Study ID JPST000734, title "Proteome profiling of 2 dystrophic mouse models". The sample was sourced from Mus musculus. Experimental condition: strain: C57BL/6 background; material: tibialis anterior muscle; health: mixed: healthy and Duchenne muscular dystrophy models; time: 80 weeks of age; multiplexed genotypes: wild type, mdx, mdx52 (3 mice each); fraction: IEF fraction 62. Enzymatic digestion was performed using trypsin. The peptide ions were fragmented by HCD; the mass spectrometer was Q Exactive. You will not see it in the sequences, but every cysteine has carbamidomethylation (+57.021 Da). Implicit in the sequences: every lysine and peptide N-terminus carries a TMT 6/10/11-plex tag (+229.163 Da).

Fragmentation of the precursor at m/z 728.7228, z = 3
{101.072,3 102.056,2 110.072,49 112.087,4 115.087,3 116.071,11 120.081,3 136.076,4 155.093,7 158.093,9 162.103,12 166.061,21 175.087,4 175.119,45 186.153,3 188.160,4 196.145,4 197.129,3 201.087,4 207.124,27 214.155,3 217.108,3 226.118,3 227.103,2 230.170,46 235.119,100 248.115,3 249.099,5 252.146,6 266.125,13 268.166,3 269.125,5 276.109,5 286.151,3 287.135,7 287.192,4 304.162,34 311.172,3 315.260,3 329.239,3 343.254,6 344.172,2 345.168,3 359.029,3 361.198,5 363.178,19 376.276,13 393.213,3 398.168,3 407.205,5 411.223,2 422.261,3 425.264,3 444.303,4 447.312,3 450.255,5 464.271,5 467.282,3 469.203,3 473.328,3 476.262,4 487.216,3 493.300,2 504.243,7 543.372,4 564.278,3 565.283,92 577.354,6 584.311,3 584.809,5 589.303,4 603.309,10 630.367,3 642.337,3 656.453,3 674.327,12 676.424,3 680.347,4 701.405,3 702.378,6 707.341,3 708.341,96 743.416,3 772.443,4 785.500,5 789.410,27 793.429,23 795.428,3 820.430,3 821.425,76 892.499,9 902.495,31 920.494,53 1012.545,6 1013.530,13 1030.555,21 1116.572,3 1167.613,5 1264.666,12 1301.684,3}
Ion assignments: 101.072 = imm Q, 102.056 = imm E, 110.072 = imm H, 112.087 = imm R-NH3, 136.076 = imm Y, 158.093 = y1-NH3, 175.119 = y1, 197.129 = int(VP), 201.087 = int(AE), 207.124 = int(PH-CO), 217.108 = y3(2+), 230.170 = whole tag, 235.119 = int(PH), 266.125 = int(HQ), 286.151 = y2-H2O, 287.135 = y2-NH3, 287.192 = b1, 304.162 = y2, 363.178 = int(PHQ), 422.261 = a2, 450.255 = b2, 476.262 = int(PHQI), 487.216 = y4-NH3, 504.243 = y4, 565.283 = b3, 584.311 = y10(2+), 603.309 = y5, 680.347 = a4, 702.378 = y6, 708.341 = b4, 789.410 = y7, 793.429 = a5, 821.425 = b5, 892.499 = a6, 902.495 = y8, 920.494 = b6, 1012.545 = y9-H2O, 1013.530 = y9-NH3, 1030.555 = y9, 1167.613 = y10, 1264.666 = y11
Leading candidate: GYDE(me)LVPHQISVVAEER
Chance of being right: 0.90
Calculated monoisotopic mass: 2183.1425 Da
Precursor mass error: +1.8 ppm
Intensity explained: 77%
Cleavages seen: 16 of 16
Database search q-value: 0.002
From protein: Glycogen debranching enzyme (Agl, F8VPN4)
Location: 659-675
Residues whose order the peaks leave open: none